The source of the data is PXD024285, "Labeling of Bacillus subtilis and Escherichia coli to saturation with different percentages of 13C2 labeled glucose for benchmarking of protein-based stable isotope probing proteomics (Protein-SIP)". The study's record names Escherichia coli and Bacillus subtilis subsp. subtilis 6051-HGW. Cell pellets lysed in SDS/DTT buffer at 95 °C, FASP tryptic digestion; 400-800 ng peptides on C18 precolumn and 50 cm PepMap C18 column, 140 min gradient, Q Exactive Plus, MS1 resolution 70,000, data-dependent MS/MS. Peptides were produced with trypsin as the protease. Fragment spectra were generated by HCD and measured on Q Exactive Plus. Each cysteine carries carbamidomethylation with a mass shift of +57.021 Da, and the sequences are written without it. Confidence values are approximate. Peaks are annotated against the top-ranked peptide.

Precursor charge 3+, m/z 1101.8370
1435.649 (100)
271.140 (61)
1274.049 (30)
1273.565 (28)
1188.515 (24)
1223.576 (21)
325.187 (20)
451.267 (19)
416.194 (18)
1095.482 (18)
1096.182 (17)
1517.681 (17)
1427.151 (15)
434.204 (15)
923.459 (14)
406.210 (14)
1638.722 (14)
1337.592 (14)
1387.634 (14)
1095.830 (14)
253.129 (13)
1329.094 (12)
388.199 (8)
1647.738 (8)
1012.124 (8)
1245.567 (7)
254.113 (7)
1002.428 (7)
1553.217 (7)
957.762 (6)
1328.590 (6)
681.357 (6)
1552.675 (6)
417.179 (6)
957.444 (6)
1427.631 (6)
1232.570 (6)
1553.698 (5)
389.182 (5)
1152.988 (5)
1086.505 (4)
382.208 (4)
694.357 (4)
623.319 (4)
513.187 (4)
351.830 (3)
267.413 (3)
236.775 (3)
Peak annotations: 253.129 -> b3-H2O; 254.113 -> b3-NH3; 271.140 -> b3; 325.187 -> internal PVQ; 382.208 -> internal PVQG; 406.210 -> a4; 416.194 -> b4-H2O; 417.179 -> b4-NH3; 434.204 -> b4; 451.267 -> y3; 623.319 -> y5; 694.357 -> y6; 923.459 -> y8; 1002.428 -> y16^2; 1086.505 -> y9; 1095.482 -> y18^2; 1095.830 -> precursor-H2O^3; 1096.182 -> precursor-NH3^3; 1152.988 -> y19^2; 1188.515 -> y20^2; 1223.576 -> y10; 1232.570 -> b22-H2O^2; 1273.565 -> y22^2; 1328.590 -> y23-H2O^2; 1329.094 -> y23-NH3^2; 1337.592 -> y23^2; 1427.151 -> b26^2; 1435.649 -> y25^2; 1552.675 -> y27^2; 1638.722 -> y13; 1647.738 -> b16-H2O
Proposed peptide: QAAYPVQGIADSVSYDHYDHYTQAGDLYR 99%
PTMs: none; Molecular formula: C147H207N39O49; Calculated monoisotopic mass: 3302.4905 Da; Bonds covered: 16 of 28; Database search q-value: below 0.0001; Species: Bacillus subtilis; Precursor neutral mass: 3302.489 Da; Order taken from the database: Q1-A2, P5-V6, G8-I9, S12-V13, S14-D16, H17-D19, T22-Q23, G25-D26, L27-R29